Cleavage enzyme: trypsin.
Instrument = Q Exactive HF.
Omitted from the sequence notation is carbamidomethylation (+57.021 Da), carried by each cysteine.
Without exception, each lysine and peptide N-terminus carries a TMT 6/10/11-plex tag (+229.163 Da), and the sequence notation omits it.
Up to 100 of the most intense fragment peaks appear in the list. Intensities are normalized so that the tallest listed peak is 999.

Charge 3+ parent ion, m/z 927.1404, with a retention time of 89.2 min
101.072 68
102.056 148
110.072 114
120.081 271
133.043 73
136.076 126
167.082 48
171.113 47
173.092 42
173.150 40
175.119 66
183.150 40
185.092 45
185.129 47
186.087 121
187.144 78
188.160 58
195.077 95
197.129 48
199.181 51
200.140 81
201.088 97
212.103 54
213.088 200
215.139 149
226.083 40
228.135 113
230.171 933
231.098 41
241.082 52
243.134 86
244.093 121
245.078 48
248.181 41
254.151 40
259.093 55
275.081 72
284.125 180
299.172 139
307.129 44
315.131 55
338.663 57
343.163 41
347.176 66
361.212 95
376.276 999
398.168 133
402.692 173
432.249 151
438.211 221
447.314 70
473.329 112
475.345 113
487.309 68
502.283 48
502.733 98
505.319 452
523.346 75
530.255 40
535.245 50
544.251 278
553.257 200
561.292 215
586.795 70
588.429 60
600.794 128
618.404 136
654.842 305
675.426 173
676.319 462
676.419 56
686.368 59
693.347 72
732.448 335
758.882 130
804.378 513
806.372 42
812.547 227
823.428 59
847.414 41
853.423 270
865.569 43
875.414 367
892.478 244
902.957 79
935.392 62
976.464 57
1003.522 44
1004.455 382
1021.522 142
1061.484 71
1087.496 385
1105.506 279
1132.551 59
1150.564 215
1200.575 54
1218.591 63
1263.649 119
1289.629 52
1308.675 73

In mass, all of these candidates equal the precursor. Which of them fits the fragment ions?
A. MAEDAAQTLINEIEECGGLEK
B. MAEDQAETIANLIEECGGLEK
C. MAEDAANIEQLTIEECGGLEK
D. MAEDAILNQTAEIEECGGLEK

Candidate B.

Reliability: secure, 99%
Peak annotations:
Q immonium 101.072
E immonium 102.056
C(cam) immonium 133.043
int(GL) 171.113
int(AE-CO) 173.092
int(IA) 185.129
int(AN) 186.087
int(TI-CO) 187.144
int(TI-H2O) 197.129
int(NL-CO) 200.140
int(AE) 201.088
int(ET-H2O) 213.088
int(TI) 215.139
int(NL) 228.135
tag ion 230.171
int(ET) 231.098
int(EE-H2O) 241.082
int(IE) 243.134
int(DQ) 244.093
int(ED) 245.078
int(EE) 259.093
int(CGG) 275.081
int(IAN) 299.172
int(DQA) 315.131
b1+ 361.212
y1+ 376.276
b2+ 432.249
y2-H2O+ 487.309
y2+ 505.319
b3+ 561.292
y3+ 618.404
y4+ 675.426
b4+ 676.319
y5+ 732.448
b5+ 804.378
b6+ 875.414
y6+ 892.478
a7+ 976.464
b7+ 1004.455
y7+ 1021.522
b8-H2O+ 1087.496
b8+ 1105.506
y8-H2O+ 1132.551
y8+ 1150.564
b9-H2O+ 1200.575
b9+ 1218.591
y9+ 1263.649
b10+ 1289.629